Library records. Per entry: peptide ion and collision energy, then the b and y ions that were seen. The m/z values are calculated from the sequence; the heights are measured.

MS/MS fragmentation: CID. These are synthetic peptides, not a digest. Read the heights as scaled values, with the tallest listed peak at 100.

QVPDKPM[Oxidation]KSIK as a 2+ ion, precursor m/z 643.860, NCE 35
228.1343/8 "b2"
260.1969/2 "y2"
347.2289/10 "y3"
360.2097/2 "y6 2+"
424.2571/13 "y7 2+"
440.2140/6 "b4"
475.3239/2 "y4"
514.2657/3 "b9 2+"
530.2970/100 "y9 2+"
568.3090/3 "b5"
570.8077/12 "b10 2+"
579.8312/15 "y10 2+"
665.3617/2 "b6"
719.4120/15 "y6"
812.3971/1 "b7"
847.5070/21 "y7"
962.5339/1 "y8"
1027.5240/2 "b9"
1059.5867/62 "y9"
1140.6082/4 "b10"

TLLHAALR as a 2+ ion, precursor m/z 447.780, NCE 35
175.1190/4 "y1"
215.1390/27 "b2"
233.1446/1 "b4 2+"
284.1717/45 "y5 2+"
288.2030/2 "y2"
304.1818/1 "b6 2+"
328.2231/5 "b3"
340.7137/100 "y6 2+"
359.2401/13 "y3"
397.2558/10 "y7 2+"
430.2773/49 "y4"
465.2820/10 "b4"
536.3191/7 "b5"
567.3362/61 "y5"
607.3562/2 "b6"
680.4202/51 "y6"
720.4403/4 "b7"
793.5043/1 "y7"

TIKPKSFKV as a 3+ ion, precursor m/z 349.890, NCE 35
118.0863/1 "y1"
172.1206/1 "b3 2+"
197.1284/1 "y3 2+"
215.1390/8 "b2"
240.6445/7 "y4 2+"
246.1812/2 "y2"
284.6945/8 "b5 2+"
304.6920/1 "y5 2+"
343.2340/1 "b3"
353.2183/1 "y6 2+"
393.2496/3 "y3"
401.7447/1 "b7 2+"
417.2658/100 "y7 2+"
440.2867/1 "b4"
465.7922/19 "b8 2+"
473.8078/13 "y8 2+"
480.2816/9 "y4"
568.3817/3 "b5"
608.3766/1 "y5"
655.4138/1 "b6"
705.4294/5 "y6"
802.4822/1 "b7"
833.5244/1 "y7"

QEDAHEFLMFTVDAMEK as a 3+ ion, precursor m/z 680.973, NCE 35
204.1016/1 "y3 2+"
258.1085/3 "b2"
276.1554/5 "y2"
291.1194/1 "b5 2+"
297.1336/1 "y5 2+"
346.6678/7 "y6 2+"
373.1354/2 "b3"
397.1917/11 "y7 2+"
407.1959/7 "y3"
429.1748/9 "b7 2+"
444.1725/3 "b4"
470.7259/33 "y8 2+"
478.2330/22 "y4"
485.7169/34 "b8 2+"
536.2461/16 "y9 2+"
551.2371/45 "b9 2+"
581.2314/8 "b5"
593.2599/67 "y5"
624.7713/43 "b10 2+"
666.3223/63 "y11 2+"
675.2952/2 "b11 2+"
692.3284/63 "y6"
710.2740/5 "b6"
724.8294/9 "b12 2+"
730.8436/4 "y12 2+"
782.3428/15 "b13 2+"
793.3760/100 "y7"
799.3731/4 "y13 2+"
817.8614/6 "b14 2+"
834.8917/11 "y14 2+"
857.3424/8 "b7"
883.3817/8 "b15 2+"
892.4052/14 "y15 2+"
940.4445/91 "y8"
947.9030/9 "b16 2+"
970.4265/18 "b8"
1071.4850/37 "y9"
1101.4669/23 "b9"
1184.5690/7 "y10"
1248.5354/5 "b10"
1331.6375/3 "y11"
1349.5830/1 "b11"

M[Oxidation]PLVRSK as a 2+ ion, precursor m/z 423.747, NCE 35
147.1128/7 "y1"
234.1448/12 "y2"
245.0954/44 "b2"
245.1608/44 "y4 2+"
301.7029/13 "y5 2+"
307.1782/8 "b5 2+"
350.2292/100 "y6 2+"
350.6942/100 "b6 2+"
358.1795/51 "b3"
390.2459/58 "y3"
457.2479/17 "b4"
489.3144/100 "y4"
602.3984/97 "y5"
613.3490/12 "b5"
699.4512/60 "y6"
700.3810/29 "b6"

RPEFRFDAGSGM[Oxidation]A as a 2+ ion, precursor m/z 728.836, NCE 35
237.0903/1 "y2"
254.1611/12 "b2"
294.1118/1 "y3"
381.1439/4 "y4"
383.2037/16 "b3"
417.2245/4 "b6 2+"
438.1653/15 "y5"
464.2031/4 "y9 2+"
474.7379/100 "b7 2+"
509.2024/33 "y6"
510.2565/16 "b8 2+"
530.2722/4 "b4"
538.7672/8 "b9 2+"
582.2833/37 "b10 2+"
602.2586/6 "y11 2+"
610.7940/7 "b11 2+"
624.2294/8 "y7"
650.7850/6 "y12 2+"
684.3117/66 "b12 2+"
686.3733/6 "b5"
771.2978/5 "y8"
833.4417/3 "b6"
927.3989/4 "y9"
948.4686/44 "b7"
1019.5057/1 "b8"
1074.4673/20 "y10"
1076.5272/2 "b9"
1163.5592/1 "b10"
1203.5099/17 "y11"
1220.5807/1 "b11"
1300.5626/9 "y12"

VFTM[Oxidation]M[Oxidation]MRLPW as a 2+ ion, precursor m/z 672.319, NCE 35
205.0972/3 "y1"
247.1441/1 "b2"
302.1499/60 "y2"
348.1918/2 "b3"
415.2340/13 "y3"
425.2091/1 "y6 2+"
465.2057/2 "b7 2+"
495.2272/2 "b4"
498.7268/3 "y7 2+"
521.7477/7 "b8 2+"
549.2507/25 "y8 2+"
570.2742/29 "b9 2+"
571.3351/15 "y4"
622.7849/10 "y9 2+"
642.2626/4 "b5"
702.3755/7 "y5"
773.3030/6 "b6"
849.4109/9 "y6"
929.4042/19 "b7"
996.4464/5 "y7"
1042.4883/100 "b8"
1097.4940/10 "y8"
1139.5410/4 "b9"
1244.5625/1 "y9"

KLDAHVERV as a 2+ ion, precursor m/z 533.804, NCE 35
242.1863/10 "b2"
274.1874/22 "y2"
320.1823/9 "y5 2+"
355.7008/15 "y6 2+"
357.2133/30 "b3"
403.2299/31 "y3"
413.2143/47 "y7 2+"
428.2504/13 "b4"
469.7563/80 "y8 2+"
475.2643/59 "b8 2+"
502.2984/73 "y4"
565.3093/13 "b5"
639.3573/50 "y5"
664.3777/11 "b6"
710.3944/95 "y6"
793.4203/11 "b7"
825.4213/100 "y7"
938.5054/34 "y8"
949.5214/2 "b8"